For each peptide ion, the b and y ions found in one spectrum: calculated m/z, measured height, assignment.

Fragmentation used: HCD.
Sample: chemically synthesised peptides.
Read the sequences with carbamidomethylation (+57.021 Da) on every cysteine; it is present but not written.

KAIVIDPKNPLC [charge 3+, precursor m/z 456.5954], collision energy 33
179.048	100.0 y1;
200.139	5.8 b2;
292.133	2.8 y2;
313.223	12.6 b3;
364.692	3.9 y6 2+;
389.185	6.4 y3;
412.292	27.8 b4;
433.279	3.8 b8 2+;
490.300	9.0 b9 2+;
503.228	2.0 y4;
525.376	14.3 b5;
538.827	4.5 b10 2+;
595.369	1.0 b11 2+;
620.342	0.7 y11 2+;
631.323	2.5 y5;
640.403	28.8 b6;
728.376	6.8 y6;
737.456	1.9 b7;
865.551	5.2 b8;
979.594	1.2 b9

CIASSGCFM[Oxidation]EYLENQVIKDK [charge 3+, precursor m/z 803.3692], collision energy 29
147.113	10.1 y1;
262.140	19.9 y2;
274.122	72.9 b2;
345.159	35.7 b3;
390.235	30.1 y3;
432.191	5.7 b4;
503.319	24.9 y4;
602.387	6.0 y5;
689.864	2.3 y11 2+;
730.446	3.8 y6;
763.382	4.9 y12 2+;
836.916	9.1 y13 2+;
844.489	15.7 y7;
916.932	5.1 y14 2+;
945.442	22.3 y15 2+;
973.531	29.3 y8;
988.958	26.1 y16 2+;
1032.474	43.5 y17 2+;
1067.993	100.0 y18 2+;
1086.615	24.3 y9;
1159.422	2.8 b10;
1249.679	21.5 y10;
1378.721	13.2 y11;
1525.757	4.9 y12;
1672.825	5.1 y13

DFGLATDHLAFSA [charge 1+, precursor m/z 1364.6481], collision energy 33
263.103	4.1 b2;
320.124	20.6 b3;
433.208	11.7 b4;
504.245	14.4 b5;
605.293	6.6 b6;
645.336	24.4 y6;
720.320	13.2 b7;
760.362	6.5 y7;
857.379	100.0 b8;
861.410	7.1 y8;
932.447	6.6 y9;
970.463	79.0 b9;
1041.500	65.2 b10;
1045.531	1.5 y10;
1102.553	4.0 y11;
1188.568	23.1 b11;
1249.621	5.1 y12;
1275.600	7.1 b12

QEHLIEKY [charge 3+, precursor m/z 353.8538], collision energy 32
182.081	88.2 y1;
254.629	8.0 b4 2+;
310.176	100.0 y2;
395.167	36.5 b3;
401.727	10.1 y6 2+;
439.219	42.7 y3;
439.740	6.8 b7 2+;
552.303	18.3 y4;
665.387	8.3 y5

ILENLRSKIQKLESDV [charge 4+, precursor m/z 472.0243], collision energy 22
227.175	5.3 b2;
233.113	0.9 y2;
320.145	0.2 y3;
466.258	0.5 y8 2+;
477.790	0.5 b8 2+;
510.626	1.5 y13 3+;
522.651	0.4 b13 3+;
551.661	0.7 b14 3+;
553.641	67.9 y14 3+;
590.004	15.6 b15 3+;
591.335	100.0 y15 3+;
662.409	0.2 b11 2+;
765.436	0.8 y13 2+;
818.425	0.2 y7;
829.957	0.3 y14 2+;
931.509	0.3 y8

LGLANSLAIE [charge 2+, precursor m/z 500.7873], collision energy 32
148.060	19.5 y1;
171.113	100.0 b2;
261.145	2.9 y2;
284.197	66.1 b3;
355.234	17.3 b4;
646.341	29.7 y6;
717.378	66.3 y7;
830.462	50.3 y8;
853.514	4.0 b9

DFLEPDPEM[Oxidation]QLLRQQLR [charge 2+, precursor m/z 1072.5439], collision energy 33
175.119	13.3 y1;
263.103	14.8 b2;
288.203	1.7 y2;
376.187	8.6 b3;
416.262	1.4 y3;
505.229	2.8 b4;
527.828	1.4 y8 2+;
544.320	4.2 y4;
601.345	6.0 y9 2+;
700.421	0.8 y5;
714.393	100.0 y11 2+;
820.433	10.6 y13 2+;
884.954	0.7 y14 2+;
1015.030	10.1 y16 2+

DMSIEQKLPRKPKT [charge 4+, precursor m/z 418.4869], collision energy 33
120.066	35.6 y1;
247.075	8.2 b2;
248.160	3.1 y2;
334.107	4.0 b3;
345.213	9.0 y3;
363.735	12.2 y6 2+;
408.919	2.9 y10 3+;
420.277	15.1 y7 2+;
446.614	16.7 y11 3+;
473.308	3.3 y4;
475.624	39.2 y12 3+;
484.324	16.4 y8 2+;
519.304	3.0 y13 3+;
548.353	23.7 y9 2+;
612.875	100.0 y10 2+;
669.417	8.1 y11 2+;
712.933	9.4 y12 2+;
726.462	39.4 y6;
839.546	14.7 y7;
967.641	6.0 y8

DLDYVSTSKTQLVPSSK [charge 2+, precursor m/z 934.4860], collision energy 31
147.113	6.4 y1;
229.118	6.5 b2;
234.145	12.5 y2;
321.177	12.2 y3;
344.145	32.3 b3;
418.230	100.0 y4;
507.209	16.5 b4;
517.298	8.6 y5;
606.277	7.9 b5;
631.851	2.9 y12 2+;
681.385	2.3 y13 2+;
758.441	8.6 y7;
762.917	10.5 y14 2+;
820.430	7.6 y15 2+;
859.488	2.9 y8;
1074.615	7.8 y10;
1175.663	6.8 y11;
1238.590	2.5 b11;
1262.695	22.1 y12;
1361.763	6.2 y13;
1450.742	8.4 b13

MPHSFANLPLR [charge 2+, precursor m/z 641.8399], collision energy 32
175.119	12.5 y1;
229.101	2.3 b2;
288.203	0.8 y2;
336.152	1.4 b6 2+;
366.159	13.0 b3;
385.256	12.8 y3;
453.191	3.5 b4;
498.340	4.0 y4;
527.793	100.0 y9 2+;
576.320	19.9 y10 2+;
612.383	13.4 y5;
683.420	15.5 y6;
830.488	36.2 y7;
898.424	1.7 b8;
917.520	64.7 y8;
1054.579	19.5 y9;
1151.632	3.9 y10

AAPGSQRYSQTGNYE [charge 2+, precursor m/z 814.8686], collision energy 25
143.081	2.5 b2;
148.060	0.9 y1;
240.134	0.5 b3;
297.156	0.8 b4;
311.124	11.4 y2;
384.188	0.5 b5;
425.167	1.6 y3;
482.188	1.9 y4;
512.246	0.5 b6;
523.754	0.1 b10 2+;
574.278	0.6 b11 2+;
583.236	4.9 y5;
602.789	0.9 b12 2+;
623.278	0.1 y10 2+;
659.810	5.9 b13 2+;
666.794	0.2 y11 2+;
668.347	2.2 b7;
695.305	0.2 y12 2+;
711.294	1.5 y6;
741.342	10.2 b14 2+;
743.831	100.0 y13 2+;
779.350	2.1 y14 2+;
798.326	1.1 y7;
831.411	1.8 b8;
918.443	1.6 b9;
961.390	0.5 y8;
1046.501	3.9 b10;
1117.491	0.9 y9;
1147.549	2.5 b11;
1204.571	1.4 b12;
1245.549	0.7 y10;
1318.613	3.0 b13;
1332.582	0.6 y11;
1389.603	1.1 y12;
1481.677	0.1 b14;
1486.656	1.7 y13

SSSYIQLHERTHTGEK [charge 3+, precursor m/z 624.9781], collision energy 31
147.113	19.9 y1;
175.071	28.8 b2;
262.103	3.6 b3;
333.177	11.5 y3;
425.167	7.5 b4;
434.225	16.0 y4;
479.241	7.3 y8 2+;
547.771	20.9 y9 2+;
571.283	6.7 y5;
601.302	4.0 b10 2+;
604.313	26.9 y10 2+;
651.826	6.7 b11 2+;
668.342	57.2 y11 2+;
672.331	3.6 y6;
724.884	83.3 y12 2+;
806.416	53.6 y13 2+;
828.432	5.4 y7;
849.932	100.0 y14 2+;
893.448	21.2 y15 2+;
957.475	7.3 y8;
1094.534	11.8 y9;
1207.618	4.4 y10;
1335.676	4.7 y11